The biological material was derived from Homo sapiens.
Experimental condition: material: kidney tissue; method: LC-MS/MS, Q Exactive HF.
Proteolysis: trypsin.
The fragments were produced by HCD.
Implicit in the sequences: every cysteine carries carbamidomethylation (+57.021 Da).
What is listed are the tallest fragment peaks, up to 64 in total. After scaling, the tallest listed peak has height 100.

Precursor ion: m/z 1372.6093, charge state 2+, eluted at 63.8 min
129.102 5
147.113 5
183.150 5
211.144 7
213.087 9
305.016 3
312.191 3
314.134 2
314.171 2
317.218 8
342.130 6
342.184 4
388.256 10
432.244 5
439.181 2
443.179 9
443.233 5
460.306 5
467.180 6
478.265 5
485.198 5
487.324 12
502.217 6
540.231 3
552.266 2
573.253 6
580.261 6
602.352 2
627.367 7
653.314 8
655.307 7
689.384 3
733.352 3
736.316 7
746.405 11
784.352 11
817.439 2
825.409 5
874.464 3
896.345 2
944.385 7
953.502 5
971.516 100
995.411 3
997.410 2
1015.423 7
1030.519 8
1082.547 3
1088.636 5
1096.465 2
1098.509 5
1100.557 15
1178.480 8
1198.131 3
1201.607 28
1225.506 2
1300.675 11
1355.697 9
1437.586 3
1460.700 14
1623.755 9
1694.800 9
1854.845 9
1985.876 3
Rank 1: (+42.01)-M(+15.99)TEEPLMCAYCVTEPGAGSDVAGIK
Chance of being right: 85%
Monoisotopic mass: 2743.1849 Da; Error: +7.0 ppm; Cleavages seen: 19 of 24; Protein's organism: Homo sapiens; Precursor neutral mass: 2743.204 Da
Assigned peaks:
147.113 → y(1)
317.218 → y(3)
388.256 → y(4)
487.324 → y(5)
602.352 → y(6)
689.384 → y(7)
746.405 → y(8)
817.439 → y(9)
874.464 → y(10)
971.516 → y(11)
1100.557 → y(12)
1201.607 → y(13)
1300.675 → y(14)
1460.700 → y(15)
1623.755 → y(16)
1694.800 → y(17)
1854.845 → y(18)
1985.876 → y(19)
1098.509 → y(21)++
129.102 → y(1)-H2O
953.502 → y(11)-H2O
1082.547 → y(12)-H2O
183.150 → int. PL-CO
211.144 → int. PL
342.184 → int. PLM
485.198 → int. PGAGSD
502.217 → int. PLMC
573.253 → int. PLMCA
736.316 → int. PLMCAY